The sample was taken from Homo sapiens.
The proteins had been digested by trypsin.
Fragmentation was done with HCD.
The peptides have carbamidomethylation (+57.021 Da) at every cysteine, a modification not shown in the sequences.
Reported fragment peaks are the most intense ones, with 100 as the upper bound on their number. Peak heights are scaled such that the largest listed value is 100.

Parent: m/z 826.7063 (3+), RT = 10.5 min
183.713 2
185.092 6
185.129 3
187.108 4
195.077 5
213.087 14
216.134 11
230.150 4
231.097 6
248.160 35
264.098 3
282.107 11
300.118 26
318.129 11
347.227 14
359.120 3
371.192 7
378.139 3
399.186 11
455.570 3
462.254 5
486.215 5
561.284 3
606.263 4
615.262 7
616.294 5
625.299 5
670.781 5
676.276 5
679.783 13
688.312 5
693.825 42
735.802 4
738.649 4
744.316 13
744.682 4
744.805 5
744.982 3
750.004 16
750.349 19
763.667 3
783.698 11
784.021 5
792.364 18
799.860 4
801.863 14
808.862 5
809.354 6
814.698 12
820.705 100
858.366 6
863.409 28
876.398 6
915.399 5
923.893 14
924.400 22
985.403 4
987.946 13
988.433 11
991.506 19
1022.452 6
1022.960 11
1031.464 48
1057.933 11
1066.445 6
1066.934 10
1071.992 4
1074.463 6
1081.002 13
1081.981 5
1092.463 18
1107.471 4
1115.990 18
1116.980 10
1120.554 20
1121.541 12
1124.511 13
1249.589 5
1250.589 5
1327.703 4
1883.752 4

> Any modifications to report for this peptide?
No modification to report.

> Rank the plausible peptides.
#1 ETSVSKEDTDHEEKASNEDVTK	99%

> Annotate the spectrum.
internal SV at 187.108 | b2-H2O at 213.087 | internal SK at 216.134 | y2-H2O at 230.150 | b2 at 231.097 | y2 at 248.160 | b3-H2O at 300.118 | b3 at 318.129 | y3 at 347.227 | internal NED at 359.120 | b4-H2O at 399.186 | y4 at 462.254 | b5-H2O at 486.215 | b11-H2O^2 at 606.263 | b11^2 at 615.262 | y11-H2O^2 at 616.294 | y11^2 at 625.299 | b12-H2O^2 at 670.781 | b12^2 at 679.783 | y6-NH3 at 688.312 | y12^2 at 693.825 | b13-NH3^2 at 735.802 | b13^2 at 744.316 | y21^3 at 783.698 | y7 at 792.364 | y14^2 at 801.863 | p-H2O^3 at 820.705 | y8 at 863.409 | b8 at 876.398 | y16-NH3^2 at 915.399 | y16^2 at 923.893 | y16^2 M+1 at 924.400 | y17^2 at 987.946 | y9 at 991.506 | y18-H2O^2 at 1022.452 | y18-NH3^2 at 1022.960 | y18^2 at 1031.464 | b19-NH3^2 at 1057.933 | b19^2 at 1066.445 | y19-H2O^2 at 1071.992 | b10-H2O at 1074.463 | y19^2 at 1081.002 | b10 at 1092.463 | b20-NH3^2 at 1107.471 | b20^2 at 1115.990 | y10 at 1120.554 | y20^2 at 1124.511 | y11 at 1249.589 | y11 M+1 at 1250.589